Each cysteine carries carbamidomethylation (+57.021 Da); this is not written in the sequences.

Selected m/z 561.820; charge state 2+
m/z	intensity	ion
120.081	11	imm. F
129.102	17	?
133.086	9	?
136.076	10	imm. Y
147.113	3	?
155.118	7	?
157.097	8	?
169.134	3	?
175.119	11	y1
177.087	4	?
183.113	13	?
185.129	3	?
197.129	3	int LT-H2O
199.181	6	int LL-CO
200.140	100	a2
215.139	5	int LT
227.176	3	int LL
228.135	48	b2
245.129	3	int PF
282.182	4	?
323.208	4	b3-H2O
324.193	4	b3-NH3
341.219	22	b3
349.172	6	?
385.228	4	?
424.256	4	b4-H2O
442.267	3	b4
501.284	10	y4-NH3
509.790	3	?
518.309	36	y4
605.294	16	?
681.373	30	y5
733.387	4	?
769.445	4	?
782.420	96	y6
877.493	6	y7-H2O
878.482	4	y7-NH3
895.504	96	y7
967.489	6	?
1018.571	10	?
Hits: {"NLLTYPFVR": "99%"}
Mods: none
Backbone bonds with an ion: 5 of 8
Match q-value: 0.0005
Termini: one end was not made by the enzyme
Residues whose order the peaks leave open: N1-L2, P6-V8

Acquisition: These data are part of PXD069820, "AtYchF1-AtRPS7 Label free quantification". This sample is of Arabidopsis thaliana origin. Sample details: material: whole seedlings; time: 11 days old. Proteins were digested with trypsin. The measurements used Orbitrap Fusion Lumos as the mass spectrometer and HCD for fragmentation.